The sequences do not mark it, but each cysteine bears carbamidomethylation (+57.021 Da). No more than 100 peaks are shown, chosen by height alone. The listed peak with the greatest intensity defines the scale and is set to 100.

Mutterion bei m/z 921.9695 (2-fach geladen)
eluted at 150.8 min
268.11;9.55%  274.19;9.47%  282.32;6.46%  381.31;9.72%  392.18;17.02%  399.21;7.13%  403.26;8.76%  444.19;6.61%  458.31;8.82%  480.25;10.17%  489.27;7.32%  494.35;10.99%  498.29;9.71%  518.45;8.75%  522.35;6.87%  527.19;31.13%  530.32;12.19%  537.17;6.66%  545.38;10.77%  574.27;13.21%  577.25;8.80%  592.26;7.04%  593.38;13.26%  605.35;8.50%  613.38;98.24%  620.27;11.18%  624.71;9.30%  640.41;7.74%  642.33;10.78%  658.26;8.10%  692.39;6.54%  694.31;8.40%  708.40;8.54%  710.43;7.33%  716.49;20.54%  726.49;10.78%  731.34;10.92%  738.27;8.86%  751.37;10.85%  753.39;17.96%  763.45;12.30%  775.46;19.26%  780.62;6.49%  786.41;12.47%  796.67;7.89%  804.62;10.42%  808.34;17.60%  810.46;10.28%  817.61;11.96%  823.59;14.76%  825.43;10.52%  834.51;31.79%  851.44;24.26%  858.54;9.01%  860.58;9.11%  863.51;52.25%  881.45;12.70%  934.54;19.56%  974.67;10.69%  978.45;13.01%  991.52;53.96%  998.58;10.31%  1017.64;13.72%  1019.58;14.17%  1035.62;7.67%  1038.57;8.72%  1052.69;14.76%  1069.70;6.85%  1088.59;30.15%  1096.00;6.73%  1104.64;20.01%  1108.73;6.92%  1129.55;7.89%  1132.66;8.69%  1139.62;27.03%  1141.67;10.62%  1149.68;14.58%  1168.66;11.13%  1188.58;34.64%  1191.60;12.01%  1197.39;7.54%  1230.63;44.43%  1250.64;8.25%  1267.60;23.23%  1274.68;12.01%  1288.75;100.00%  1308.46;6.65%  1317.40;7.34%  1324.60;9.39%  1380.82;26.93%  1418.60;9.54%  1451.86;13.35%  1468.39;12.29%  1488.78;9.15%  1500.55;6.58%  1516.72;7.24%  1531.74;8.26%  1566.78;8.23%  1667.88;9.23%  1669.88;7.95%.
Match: LYDYPSIQSYPIEVR
Confidence: 99%
PTMs: none
Share of listed intensity explained: 36%
Bonds covered: 10 of 14
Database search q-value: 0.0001
Protein: Hypothetical_protein_conserved (CGC20_5765, A0A3Q8IDW7)
Protein's organism: Leishmania donovani
Measured neutral mass: 1841.924 Da
Fragment matches:
| m/z | ion |
|---|---|
| 1288.75 | y11 |
| 613.38 | y5 |
| 991.52 | y8 |
| 863.51 | y7 |
| 1230.63 | b10 |
| 834.51 | b7-H2O |
| 527.19 | a4 |
| 1104.64 | y9 |
| 392.18 | b3 |
| 1451.86 | y12 |
| 1191.60 | y10 |
| 726.49 | y12++ |
| 498.29 | y4-H2O |
| 274.19 | y2 |
| 403.26 | y3 |
| 1566.78 | y13 |
| 537.17 | b4-H2O |

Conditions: This one is from Leishmania donovani. Conditions of this sample: strain: HU3; material: promastigote cells; time: mid-logarithmic growth phase; medium: RPMI with 10% fetal bovine serum and hemin. Proteins were subjected to digestion with trypsin. Acquisition was done on LTQ Orbitrap Velos. Fragment tolerance: 0.5 m/z.